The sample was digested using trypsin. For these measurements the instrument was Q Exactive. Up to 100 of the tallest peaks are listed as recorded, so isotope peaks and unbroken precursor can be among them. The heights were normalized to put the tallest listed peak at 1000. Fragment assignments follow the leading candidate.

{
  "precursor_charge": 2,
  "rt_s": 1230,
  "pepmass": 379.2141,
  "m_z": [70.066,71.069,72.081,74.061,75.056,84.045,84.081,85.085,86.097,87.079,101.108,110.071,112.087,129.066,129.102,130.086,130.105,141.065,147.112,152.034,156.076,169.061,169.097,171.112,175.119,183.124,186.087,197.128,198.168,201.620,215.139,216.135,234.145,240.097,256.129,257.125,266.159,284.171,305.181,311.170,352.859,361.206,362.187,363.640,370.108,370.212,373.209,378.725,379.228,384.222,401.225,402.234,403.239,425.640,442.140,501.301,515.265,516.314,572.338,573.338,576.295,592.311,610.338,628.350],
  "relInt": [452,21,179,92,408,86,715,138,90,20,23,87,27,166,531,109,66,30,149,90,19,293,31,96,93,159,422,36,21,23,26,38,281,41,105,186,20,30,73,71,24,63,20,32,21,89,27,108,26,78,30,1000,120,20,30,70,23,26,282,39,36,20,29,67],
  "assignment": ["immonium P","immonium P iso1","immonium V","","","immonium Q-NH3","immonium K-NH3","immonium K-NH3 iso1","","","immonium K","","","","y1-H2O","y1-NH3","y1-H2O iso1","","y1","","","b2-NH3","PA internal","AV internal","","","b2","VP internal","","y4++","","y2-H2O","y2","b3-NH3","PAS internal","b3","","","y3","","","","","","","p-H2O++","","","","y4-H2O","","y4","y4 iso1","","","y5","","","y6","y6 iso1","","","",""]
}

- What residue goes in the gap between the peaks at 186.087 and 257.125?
  Between the peaks lies a gap of 71.038, matching alanine (A), for which the residue mass is 71.037.

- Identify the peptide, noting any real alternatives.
  GQAVPASK 0.99

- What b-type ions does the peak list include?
  b2 and b3.